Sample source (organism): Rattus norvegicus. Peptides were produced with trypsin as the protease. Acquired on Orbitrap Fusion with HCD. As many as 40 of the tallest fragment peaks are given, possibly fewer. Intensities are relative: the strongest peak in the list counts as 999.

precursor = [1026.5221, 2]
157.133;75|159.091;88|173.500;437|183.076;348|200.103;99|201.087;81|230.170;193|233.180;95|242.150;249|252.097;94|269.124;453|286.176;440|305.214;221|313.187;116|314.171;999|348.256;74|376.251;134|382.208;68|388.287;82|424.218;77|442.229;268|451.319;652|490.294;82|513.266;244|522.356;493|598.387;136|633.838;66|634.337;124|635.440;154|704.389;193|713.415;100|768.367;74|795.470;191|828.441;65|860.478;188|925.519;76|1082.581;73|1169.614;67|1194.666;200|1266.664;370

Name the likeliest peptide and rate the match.
[Acetyl]-SAIQASWPSGTEC[Carbamidomethyl]IAK[TMTpro]
Posterior probability: 99%

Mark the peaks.
451.319: y1 +K[TMTpro]
522.356: y2 +A
635.440: y3 +I
795.470: y4 +C[Carbamidomethyl]
1082.581: y7 +GTE
1169.614: y8 +S
1266.664: y9 +P
633.838: y9^2
201.087: b2 +[Acetyl]-SA
314.171: b3 +I
442.229: b4 +Q
513.266: b5 +A
183.076: b2-H2O
424.218: b4-H2O
768.367: b7-H2O
286.176: a3
200.103: internal QA
242.150: internal IQ
313.187: internal AIQ
159.091: immonium W
305.214: whole tag

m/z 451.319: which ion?
mz=451.319; ion=y1; description=the last residue (K), charge 1+